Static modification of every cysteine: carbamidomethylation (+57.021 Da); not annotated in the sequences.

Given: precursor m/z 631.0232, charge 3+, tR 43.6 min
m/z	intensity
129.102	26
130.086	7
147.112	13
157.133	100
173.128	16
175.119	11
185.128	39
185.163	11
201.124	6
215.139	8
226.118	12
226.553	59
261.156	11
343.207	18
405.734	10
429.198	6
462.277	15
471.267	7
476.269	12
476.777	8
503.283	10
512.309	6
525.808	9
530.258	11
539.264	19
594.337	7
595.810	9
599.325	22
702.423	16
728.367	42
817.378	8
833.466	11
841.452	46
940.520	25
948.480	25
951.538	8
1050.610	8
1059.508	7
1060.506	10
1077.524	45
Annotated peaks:
175.119  y1 +R
343.207  y3 +PA
471.267  y4 +Q
599.325  y5 +Q
728.367  y6 +E
841.452  y7 +I
940.520  y8 +V
201.124  b2 +SL
594.337  b5 +KHQ
951.538  b8 +PFL
476.269  b8++
1050.610  b9 +V
525.808  b9++
173.128  a2
Rank 1: SLKHQPFLVIEQQPAR
Chance of being right: 0.99
Modifications: none | Precursor mass error: +0.1 ppm | Intensity explained: 32% | Cleavages seen: 9 of 15 | Protein: Beta-galactosidase (Ferpe_0848, H9UBS1) | Protein's organism: Fervidobacterium pennivorans | Measured neutral mass: 1890.048 Da | Order taken from the database: S1-L2, K3-Q5, P6-L8, P14-A15

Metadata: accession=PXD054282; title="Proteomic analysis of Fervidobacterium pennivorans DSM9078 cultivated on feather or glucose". Source species: Fervidobacterium pennivorans DSM 9078. The sample: strain: DSM 9078; genome: CP003260. Proteins were subjected to digestion with trypsin. The mass spectrometer used for acquisition was Orbitrap Exploris 480.